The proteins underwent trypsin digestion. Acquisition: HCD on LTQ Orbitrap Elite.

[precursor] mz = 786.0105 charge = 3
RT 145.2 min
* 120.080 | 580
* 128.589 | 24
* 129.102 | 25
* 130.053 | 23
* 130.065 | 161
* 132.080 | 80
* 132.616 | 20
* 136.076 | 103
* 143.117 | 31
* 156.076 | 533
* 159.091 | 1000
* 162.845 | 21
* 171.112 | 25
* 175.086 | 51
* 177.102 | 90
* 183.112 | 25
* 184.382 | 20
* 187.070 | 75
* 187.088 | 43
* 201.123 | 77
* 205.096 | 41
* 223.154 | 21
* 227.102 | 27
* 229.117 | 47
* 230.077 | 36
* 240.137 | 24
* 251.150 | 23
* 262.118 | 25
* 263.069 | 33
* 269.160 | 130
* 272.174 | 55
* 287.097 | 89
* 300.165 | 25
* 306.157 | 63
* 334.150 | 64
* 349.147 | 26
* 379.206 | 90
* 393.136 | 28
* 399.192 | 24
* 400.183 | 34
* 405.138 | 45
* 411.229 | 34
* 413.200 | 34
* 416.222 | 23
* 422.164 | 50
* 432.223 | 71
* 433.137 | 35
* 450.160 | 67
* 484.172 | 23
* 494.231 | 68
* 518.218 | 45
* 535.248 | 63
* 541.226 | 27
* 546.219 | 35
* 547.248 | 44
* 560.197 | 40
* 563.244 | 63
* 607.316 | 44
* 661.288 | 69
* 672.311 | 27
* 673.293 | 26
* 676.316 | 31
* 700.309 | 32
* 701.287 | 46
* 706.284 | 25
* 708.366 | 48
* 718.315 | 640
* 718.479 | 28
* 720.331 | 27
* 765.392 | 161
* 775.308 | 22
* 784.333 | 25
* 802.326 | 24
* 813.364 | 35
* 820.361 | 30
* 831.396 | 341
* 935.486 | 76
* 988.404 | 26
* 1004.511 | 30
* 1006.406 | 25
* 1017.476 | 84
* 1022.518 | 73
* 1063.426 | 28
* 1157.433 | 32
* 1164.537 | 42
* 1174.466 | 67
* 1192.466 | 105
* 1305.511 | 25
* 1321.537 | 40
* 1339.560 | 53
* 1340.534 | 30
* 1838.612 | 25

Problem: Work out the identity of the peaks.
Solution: 120.080 is immonium F, 136.076 is immonium Y, 143.117 is internal-LG-CO, 156.076 is y1, 159.091 is immonium W, 171.112 is internal-LG, 177.102 is a2, 183.112 is internal-SL-H2O, 187.070 is internal-EG, 187.088 is b2-H2O, 201.123 is internal-SL, 205.096 is b2, 230.077 is internal-ND, 251.150 is y2-H2O, 262.118 is b3, 269.160 is y2, 287.097 is internal-GND, 306.157 is internal-FW-CO, 334.150 is internal-FW, 349.147 is b4, 393.136 is internal-NDY, 400.183 is internal-LGND, 432.223 is y3, 450.160 is internal-GNDY, 547.248 is y4, 661.288 is y5, 673.293 is b7-H2O, 700.309 is y6-H2O, 701.287 is y6-NH3, 718.315 is y6, 802.326 is b8-H2O, 831.396 is y7, 988.404 is b10-H2O, 1006.406 is b10, 1017.476 is y8, 1063.426 is b11, 1164.537 is y9, 1174.466 is b12-H2O, 1192.466 is b12, 1321.537 is b13-H2O, 1339.560 is b13

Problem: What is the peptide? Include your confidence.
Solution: GFGSLNDEGEGEFWLGNDYLH, probability 99%

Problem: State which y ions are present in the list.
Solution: y1, y2, y3, y4, y5, y6, y7, y8 and y9.

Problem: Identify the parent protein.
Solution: Fibrinogen alpha chain (FGA, P02671), residues 695 to 715.

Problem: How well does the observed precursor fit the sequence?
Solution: The error is +0.7 ppm, given a calculated m/z of 786.0099.